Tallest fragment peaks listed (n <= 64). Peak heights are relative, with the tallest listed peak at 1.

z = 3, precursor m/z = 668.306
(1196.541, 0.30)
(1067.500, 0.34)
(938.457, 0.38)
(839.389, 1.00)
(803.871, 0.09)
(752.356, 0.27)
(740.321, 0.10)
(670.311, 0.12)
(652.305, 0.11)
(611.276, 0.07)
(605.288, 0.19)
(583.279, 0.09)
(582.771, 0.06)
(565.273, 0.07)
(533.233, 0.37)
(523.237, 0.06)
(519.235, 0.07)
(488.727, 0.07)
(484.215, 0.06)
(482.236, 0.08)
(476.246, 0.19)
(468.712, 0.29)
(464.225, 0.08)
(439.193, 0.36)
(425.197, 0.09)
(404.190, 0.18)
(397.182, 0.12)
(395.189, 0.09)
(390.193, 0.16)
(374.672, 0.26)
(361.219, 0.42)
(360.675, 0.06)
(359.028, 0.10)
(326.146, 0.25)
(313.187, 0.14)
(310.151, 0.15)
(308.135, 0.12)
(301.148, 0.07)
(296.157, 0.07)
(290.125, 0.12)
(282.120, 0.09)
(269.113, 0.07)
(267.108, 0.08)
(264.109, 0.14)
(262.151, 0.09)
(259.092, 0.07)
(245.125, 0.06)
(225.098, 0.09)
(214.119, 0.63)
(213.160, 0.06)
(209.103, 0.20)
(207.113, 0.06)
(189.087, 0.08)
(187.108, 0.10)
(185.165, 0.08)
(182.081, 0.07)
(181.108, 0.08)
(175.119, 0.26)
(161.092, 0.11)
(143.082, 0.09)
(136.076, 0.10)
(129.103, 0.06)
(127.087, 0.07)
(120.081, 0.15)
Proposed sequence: STHASVSHEEVSFEDVSR
Probability: 99%
Competing matches: none in contention
Modifications: none
Calculated monoisotopic mass: 2001.9028 Da
Bonds covered: 16 of 17
Source protein: ACT domain-containing protein (PTSG_12710, F2UJF1)
Location: 68-85
Taxon: Salpingoeca rosetta
Neutral mass: 2001.896 Da
Fragment assignments: 839.39 is y7 | 361.22 is y3 | 938.46 is y8 | 533.23 is b10(2+) | 1067.50 is y9 | 1196.54 is y10 | 468.71 is b9(2+) | 752.36 is y6 | 175.12 is y1 | 326.15 is b3 | 209.10 is int(HA) | 476.25 is y4 | 605.29 is y5 | 404.19 is b8(2+) | 310.15 is int(THA) | 120.08 is immonium F | 308.14 is b3-H2O | 670.31 is b7 | 397.18 is b4 | 652.31 is b7-H2O | 161.09 is a2 | 187.11 is int(SV) | 225.10 is int(SH) | 395.19 is b8-H2O(2+) | 583.28 is b6 | 803.87 is y14(2+) | 262.15 is y2 | 181.11 is int(HA-CO) | 189.09 is b2 | 267.11 is int(HE) | 565.27 is b6-H2O | 259.09 is int(EE) | 484.22 is b5 | 245.13 is y2-NH3 | 582.77 is b11(2+)

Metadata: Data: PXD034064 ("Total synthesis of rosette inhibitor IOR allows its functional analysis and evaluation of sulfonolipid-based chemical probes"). Digestion protease: trypsin.